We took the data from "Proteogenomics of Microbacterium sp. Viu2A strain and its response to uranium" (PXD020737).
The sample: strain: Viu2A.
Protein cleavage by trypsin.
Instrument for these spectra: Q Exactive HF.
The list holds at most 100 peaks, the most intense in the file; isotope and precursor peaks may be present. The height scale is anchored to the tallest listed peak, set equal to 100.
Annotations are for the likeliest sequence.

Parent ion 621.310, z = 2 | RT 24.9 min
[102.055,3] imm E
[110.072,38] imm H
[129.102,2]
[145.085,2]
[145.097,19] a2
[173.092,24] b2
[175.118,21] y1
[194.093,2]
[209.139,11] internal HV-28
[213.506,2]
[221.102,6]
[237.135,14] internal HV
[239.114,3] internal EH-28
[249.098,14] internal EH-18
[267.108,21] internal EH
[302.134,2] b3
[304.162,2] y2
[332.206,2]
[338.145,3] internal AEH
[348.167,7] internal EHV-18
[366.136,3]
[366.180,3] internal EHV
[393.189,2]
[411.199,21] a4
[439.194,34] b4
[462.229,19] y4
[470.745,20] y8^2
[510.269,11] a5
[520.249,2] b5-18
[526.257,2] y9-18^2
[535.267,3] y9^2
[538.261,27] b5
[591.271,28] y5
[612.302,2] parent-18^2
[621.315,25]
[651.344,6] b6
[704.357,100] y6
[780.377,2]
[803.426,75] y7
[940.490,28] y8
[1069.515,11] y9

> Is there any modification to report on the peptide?
No.

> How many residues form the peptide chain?
It contains 11 residues.

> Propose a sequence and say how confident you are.
#1 TAEHVIESAER	0.99

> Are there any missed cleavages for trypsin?
No site was missed.

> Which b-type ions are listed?
b2, b3, b4, b5 and b6.